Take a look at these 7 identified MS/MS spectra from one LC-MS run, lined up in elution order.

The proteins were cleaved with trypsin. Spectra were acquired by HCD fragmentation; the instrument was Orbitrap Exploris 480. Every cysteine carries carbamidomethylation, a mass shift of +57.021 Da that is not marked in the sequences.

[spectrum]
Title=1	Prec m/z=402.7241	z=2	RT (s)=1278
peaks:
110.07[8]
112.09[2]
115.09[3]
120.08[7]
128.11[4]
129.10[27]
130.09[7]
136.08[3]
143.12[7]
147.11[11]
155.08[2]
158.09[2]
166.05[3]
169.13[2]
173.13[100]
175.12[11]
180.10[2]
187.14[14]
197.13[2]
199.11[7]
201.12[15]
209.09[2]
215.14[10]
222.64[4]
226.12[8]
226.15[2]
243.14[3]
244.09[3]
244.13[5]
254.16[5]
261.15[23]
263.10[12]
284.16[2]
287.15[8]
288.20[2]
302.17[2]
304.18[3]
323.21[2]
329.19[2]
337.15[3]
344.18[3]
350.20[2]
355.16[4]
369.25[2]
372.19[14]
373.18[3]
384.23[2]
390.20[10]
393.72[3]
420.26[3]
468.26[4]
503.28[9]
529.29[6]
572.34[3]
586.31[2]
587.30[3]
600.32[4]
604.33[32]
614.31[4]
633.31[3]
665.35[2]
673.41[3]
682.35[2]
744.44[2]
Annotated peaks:
a2 173.13
y5 604.33
y1-H2O 129.10
y2 261.15
b2 201.12
int. LT-CO 187.14
y3-H2O 372.19
y1 147.11
y3 390.20
int. LT 215.14
y4 503.28
y1-NH3 130.09
y2-NH3 244.13
int. TLE 344.18
int. EN 244.09
y4-H2O++ 243.14
precursor-H2O++ 393.72
y5-NH3 587.30
y6-H2O++ 350.20
b3-H2O 284.16
int. LT-H2O 197.13
b3 302.17
y5-H2O 586.31
Sequence: SLTLENK
How sure: very strong
Elemental formula: C34H61N9O13
Observed mass: 803.434 Da

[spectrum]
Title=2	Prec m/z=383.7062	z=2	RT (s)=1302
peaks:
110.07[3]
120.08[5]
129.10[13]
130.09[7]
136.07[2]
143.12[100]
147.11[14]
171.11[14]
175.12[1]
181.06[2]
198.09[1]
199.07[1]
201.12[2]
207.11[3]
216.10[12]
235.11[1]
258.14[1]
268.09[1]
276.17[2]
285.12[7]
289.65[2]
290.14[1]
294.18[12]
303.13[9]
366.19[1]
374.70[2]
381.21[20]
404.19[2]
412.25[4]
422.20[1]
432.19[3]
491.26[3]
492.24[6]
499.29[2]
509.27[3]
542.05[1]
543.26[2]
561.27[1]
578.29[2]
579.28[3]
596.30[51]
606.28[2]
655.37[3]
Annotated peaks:
a2 143.12
y5 596.30
y3 381.21
b2 171.11
y1 147.11
y1-H2O 129.10
int. SQ 216.10
y2 294.18
int. SQS 303.13
int. SQS-H2O 285.12
y1-NH3 130.09
y4-NH3 492.24
imm(F) 120.08
y4 509.27
int. SF-CO 207.11
y4-H2O 491.26
y5-H2O 578.29
y2-H2O 276.17
int. LS 201.12
y5-H2O++ 289.65
precursor-H2O++ 374.70
int. SQ-H2O 198.09
y5-NH3++ 290.14
int. SF 235.11
b3 258.14
Sequence: GLSQSFK
How sure: very strong
Elemental formula: C34H55N9O11
Observed mass: 765.398 Da

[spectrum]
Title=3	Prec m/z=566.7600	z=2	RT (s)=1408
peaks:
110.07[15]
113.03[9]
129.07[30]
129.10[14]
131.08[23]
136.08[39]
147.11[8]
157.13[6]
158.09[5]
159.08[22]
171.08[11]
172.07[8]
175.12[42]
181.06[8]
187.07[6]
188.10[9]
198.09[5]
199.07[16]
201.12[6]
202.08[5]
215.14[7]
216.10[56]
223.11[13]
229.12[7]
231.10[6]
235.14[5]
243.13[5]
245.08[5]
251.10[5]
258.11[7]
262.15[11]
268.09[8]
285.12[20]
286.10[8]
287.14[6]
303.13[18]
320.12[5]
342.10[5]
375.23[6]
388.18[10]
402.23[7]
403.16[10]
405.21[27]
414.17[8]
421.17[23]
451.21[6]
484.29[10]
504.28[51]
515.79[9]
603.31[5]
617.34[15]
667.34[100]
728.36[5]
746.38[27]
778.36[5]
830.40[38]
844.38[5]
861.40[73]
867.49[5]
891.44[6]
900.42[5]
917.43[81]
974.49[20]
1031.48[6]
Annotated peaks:
y5 667.34
y7 917.43
b2 216.10
y4 504.28
y1 175.12
imm(Y) 136.08
y6 830.40
y3 405.21
b3-H2O 285.12
b3 303.13
b2-NH3 199.07
int. SY-CO 223.11
y3-NH3 388.18
a2 188.10
b3-NH3 286.10
int. SYY 414.17
y8 1031.48
int. VT 201.12
y2-NH3 287.14
int. TE 231.10
int. NS 202.08
y1-NH3 158.09
int. SY 251.10
b2-H2O 198.09
Sequence: TNSYYVTER
How sure: strong
Elemental formula: C49H73N13O18
Observed mass: 1131.505 Da

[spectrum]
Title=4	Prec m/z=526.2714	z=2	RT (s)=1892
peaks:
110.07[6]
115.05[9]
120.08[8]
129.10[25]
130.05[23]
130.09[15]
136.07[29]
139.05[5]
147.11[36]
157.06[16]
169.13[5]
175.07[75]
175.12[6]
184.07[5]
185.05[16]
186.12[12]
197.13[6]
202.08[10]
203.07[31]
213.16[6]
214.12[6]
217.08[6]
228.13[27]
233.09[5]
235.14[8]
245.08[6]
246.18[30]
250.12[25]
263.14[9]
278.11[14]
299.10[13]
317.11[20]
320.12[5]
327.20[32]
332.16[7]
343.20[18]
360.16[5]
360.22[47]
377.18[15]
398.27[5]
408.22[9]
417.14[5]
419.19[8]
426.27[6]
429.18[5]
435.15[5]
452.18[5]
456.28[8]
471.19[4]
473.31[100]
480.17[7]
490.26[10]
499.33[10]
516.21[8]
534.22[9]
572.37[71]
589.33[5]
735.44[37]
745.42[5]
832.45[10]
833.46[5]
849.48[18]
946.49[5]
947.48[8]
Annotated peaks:
y4 473.31
a2 175.07
y5 572.37
y3 360.22
y6 735.44
y1 147.11
int. VLN 327.20
b2 203.07
y2 246.18
imm(Y) 136.07
int. LN 228.13
int. NY-CO 250.12
y1-H2O 129.10
b3 317.11
y7 849.48
y3-NH3 343.20
b2-H2O 185.05
int. NYV 377.18
y1-NH3 130.09
int. NY 278.11
b3-H2O 299.10
int. NV-CO 186.12
int. SN 202.08
int. NYVL 490.26
y7-NH3 832.45
int. YV 263.14
int. YV-CO 235.14
y4-NH3 456.28
b4 480.17
int. NV 214.12
int. VL 213.16
int. VLNV 426.27
a4 452.18
int. SN-H2O 184.07
Sequence: DSNYVLNVK
How sure: very strong
Elemental formula: C46H74N12O16
Observed mass: 1050.528 Da

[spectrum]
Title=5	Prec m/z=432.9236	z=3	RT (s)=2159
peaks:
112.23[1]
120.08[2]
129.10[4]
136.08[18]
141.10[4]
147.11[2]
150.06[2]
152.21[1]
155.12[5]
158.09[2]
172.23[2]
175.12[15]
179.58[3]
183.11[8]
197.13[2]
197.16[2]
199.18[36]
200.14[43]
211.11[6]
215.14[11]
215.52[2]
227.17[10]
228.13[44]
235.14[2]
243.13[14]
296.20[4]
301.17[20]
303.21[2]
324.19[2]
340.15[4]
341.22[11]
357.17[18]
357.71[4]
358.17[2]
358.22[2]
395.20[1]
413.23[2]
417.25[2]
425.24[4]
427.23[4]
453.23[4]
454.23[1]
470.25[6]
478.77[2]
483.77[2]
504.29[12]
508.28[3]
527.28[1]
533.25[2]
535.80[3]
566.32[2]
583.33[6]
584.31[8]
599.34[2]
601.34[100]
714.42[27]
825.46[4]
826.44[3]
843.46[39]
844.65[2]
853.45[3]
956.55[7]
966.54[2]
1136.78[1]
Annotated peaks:
y5 601.34
int. LN 228.13
int. LN-CO 200.14
y7 843.46
a2 199.18
y6 714.42
y5++ 301.17
int. NIE 357.17
y1 175.12
int. IE 243.13
y4 504.29
b3 341.22
int. IE-CO 215.14
b2 227.17
y5-NH3 584.31
y8 956.55
y5-H2O 583.33
int. LNIE 470.25
y7-H2O 825.46
y6++ 357.71
int. PSNK 427.23
y7-NH3 826.44
y9++ 535.80
b3-NH3 324.19
y7-H2O++ 413.23
b5-NH3 566.32
y1-NH3 158.09
y2 303.21
y9-NH3++ 527.28
Sequence: ILNIEIPSNKR
How sure: very strong
Elemental formula: C57H101N17O17
Observed mass: 1295.749 Da

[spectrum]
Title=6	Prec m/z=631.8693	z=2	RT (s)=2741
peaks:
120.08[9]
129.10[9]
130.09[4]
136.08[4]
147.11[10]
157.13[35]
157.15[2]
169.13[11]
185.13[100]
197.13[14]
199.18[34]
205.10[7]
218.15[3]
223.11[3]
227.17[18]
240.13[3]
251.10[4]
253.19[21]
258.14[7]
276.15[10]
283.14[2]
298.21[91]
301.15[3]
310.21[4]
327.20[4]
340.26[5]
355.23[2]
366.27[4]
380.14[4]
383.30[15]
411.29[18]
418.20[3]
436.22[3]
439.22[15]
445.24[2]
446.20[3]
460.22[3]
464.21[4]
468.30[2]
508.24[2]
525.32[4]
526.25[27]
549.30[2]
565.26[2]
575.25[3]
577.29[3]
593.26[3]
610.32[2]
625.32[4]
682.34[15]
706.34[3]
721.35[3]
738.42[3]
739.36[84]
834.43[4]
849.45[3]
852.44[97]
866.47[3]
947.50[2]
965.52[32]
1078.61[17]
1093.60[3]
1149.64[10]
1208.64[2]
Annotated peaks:
b2 185.13
y8 852.44
b3 298.21
y7 739.36
a2 157.13
int. LI-CO 199.18
y9 965.52
y4 526.25
int. LI 227.17
b4 411.29
y10 1078.61
a4 383.30
y3 439.22
y6 682.34
y1 147.11
y11 1149.64
y2 276.15
y1-H2O 129.10
y2-H2O 258.14
int. LIL 340.26
y5 625.32
int. LGGV 327.20
imm(Y) 136.08
int. SYE 380.14
y1-NH3 130.09
y8-H2O 834.43
int. SY 251.10
y7-H2O 721.35
int. GGVS 301.15
int. SY-CO 223.11
y4-H2O 508.24
y9-H2O 947.50
Sequence: IALILGGVSYEK
How sure: very strong
Elemental formula: C59H99N13O17
Observed mass: 1261.724 Da

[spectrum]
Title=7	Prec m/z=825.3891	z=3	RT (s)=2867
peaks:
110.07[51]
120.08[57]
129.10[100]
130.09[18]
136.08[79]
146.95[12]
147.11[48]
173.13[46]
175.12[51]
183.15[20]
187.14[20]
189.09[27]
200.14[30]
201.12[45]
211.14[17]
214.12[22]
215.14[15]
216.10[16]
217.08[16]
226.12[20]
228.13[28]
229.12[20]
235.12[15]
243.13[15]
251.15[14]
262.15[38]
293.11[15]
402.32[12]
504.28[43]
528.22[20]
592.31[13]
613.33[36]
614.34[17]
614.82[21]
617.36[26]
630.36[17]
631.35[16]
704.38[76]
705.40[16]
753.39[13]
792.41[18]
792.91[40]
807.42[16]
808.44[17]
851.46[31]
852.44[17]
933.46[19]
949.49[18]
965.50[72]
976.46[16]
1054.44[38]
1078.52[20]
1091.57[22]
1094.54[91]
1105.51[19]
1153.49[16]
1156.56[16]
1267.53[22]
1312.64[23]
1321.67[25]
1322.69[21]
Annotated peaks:
y9 1094.54
imm(Y) 136.08
y6 704.38
y8 965.50
imm(F) 120.08
y1 175.12
int. SI-CO 173.13
int. SI 201.12
y4 504.28
y2 262.15
b9 1054.44
y7 851.46
int. NI-CO 200.14
int. NI 228.13
a2 189.09
y5 617.36
y11 1321.67
int. VN 214.12
b11 1267.53
b2 217.08
int. NT 216.10
b10 1153.49
int. IE-CO 215.14
int. IE 243.13
int. YE 293.11
Sequence: SEDKNTSYEVNIENFSILESR
How sure: very strong
Elemental formula: C105H164N28O41
Observed mass: 2473.145 Da